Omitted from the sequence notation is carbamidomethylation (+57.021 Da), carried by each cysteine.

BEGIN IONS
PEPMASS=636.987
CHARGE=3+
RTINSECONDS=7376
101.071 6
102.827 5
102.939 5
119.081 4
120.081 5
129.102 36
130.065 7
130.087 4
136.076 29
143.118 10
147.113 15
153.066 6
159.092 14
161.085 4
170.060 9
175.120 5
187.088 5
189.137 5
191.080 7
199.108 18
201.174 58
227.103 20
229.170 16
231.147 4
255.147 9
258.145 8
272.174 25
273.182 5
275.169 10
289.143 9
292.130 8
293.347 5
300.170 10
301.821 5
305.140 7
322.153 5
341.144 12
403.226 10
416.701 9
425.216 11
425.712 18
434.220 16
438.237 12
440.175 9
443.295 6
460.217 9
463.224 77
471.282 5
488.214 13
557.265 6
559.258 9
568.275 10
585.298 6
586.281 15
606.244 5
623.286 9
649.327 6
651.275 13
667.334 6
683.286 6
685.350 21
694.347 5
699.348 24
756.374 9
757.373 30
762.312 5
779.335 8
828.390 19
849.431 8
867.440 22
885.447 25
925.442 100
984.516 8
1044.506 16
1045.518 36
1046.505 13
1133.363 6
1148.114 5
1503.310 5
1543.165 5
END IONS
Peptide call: WIKPDGSTVPENFYQK
Estimated confidence: near certain
Mods: none
Calculated mass: 1907.9418 Da
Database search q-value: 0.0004
Protein: Phytocyanin domain-containing protein (LOC112279538, A0A2K1KVZ2)
Organism: Physcomitrium patens
Stretches of unproven order: W1-I2, K3-T8
Peak annotations: y7 = 925.44, y7 2+ = 463.22, y1-H2O = 129.10, Imm-Y = 136.08, b8 = 885.45, a2 = 272.17, y5 = 699.35, b8-H2O = 867.44, int PE = 227.10, y6 = 828.39, int PE-CO = 199.11, b8-H2O 2+ = 434.22, y1 = 147.11, Imm-W = 159.09, int PENFY = 651.28, int PENF = 488.21, int PEN = 341.14, y3 = 438.24, y4-NH3 = 568.28, y2 = 275.17, b2 = 300.17, int YQ = 292.13, b9 = 984.52, y2-NH3 = 258.15, int PENFYQ = 779.34, Imm-Q = 101.07, y4 = 585.30, Imm-F = 120.08, y1-NH3 = 130.09

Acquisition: This one is from Physcomitrium patens. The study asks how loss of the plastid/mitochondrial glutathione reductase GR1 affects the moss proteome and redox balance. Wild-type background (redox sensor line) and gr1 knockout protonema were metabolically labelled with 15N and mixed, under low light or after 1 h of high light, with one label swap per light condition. Conditions of this sample: material: protonema; treatment: low light; mixed genotypes: wild type background (plastid roGFP2 sensor line) and gr1 knockout. Digested with trypsin. Acquisition: HCD on Q Exactive.